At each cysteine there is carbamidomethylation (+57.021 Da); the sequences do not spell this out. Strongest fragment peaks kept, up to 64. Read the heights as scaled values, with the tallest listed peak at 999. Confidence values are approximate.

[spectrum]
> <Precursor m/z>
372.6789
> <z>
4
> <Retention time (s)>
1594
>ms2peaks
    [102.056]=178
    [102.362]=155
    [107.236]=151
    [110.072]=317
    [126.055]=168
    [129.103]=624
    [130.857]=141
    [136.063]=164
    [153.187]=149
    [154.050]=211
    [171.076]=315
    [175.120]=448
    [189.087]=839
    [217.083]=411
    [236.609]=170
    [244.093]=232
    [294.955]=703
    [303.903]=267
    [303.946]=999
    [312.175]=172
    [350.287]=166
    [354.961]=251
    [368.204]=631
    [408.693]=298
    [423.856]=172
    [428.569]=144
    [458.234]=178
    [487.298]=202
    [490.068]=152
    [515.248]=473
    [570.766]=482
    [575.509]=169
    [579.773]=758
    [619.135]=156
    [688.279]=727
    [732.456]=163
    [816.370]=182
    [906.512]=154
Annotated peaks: 102.056 (imm(E)), 110.072 (imm(H)), 175.120 (y1), 236.609 (y3++), 312.175 (y2), 408.693 (y6++), 458.234 (y7++), 515.248 (y8++), 570.766 (y9-H2O++), 579.773 (y9++), 688.279 (y5), 816.370 (y6)
Possible peptides:
- LSEENVKSECHR (0.99)
Modifications: only the fixed ones
Formula: C59H98N20O23S
Calculated mass: 1486.6834 Da
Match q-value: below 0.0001
Neutral mass: 1486.686 Da
Order not shown by the fragments: L1-E3, S8-E9

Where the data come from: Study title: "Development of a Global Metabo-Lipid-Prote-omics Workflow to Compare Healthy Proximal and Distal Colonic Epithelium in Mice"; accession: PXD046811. The sample material stems from Mus musculus. Conditions of this sample: genotype: wild type; health: healthy. The protease here was trypsin. Precursors were fragmented using HCD; instrument: Q Exactive HF-X.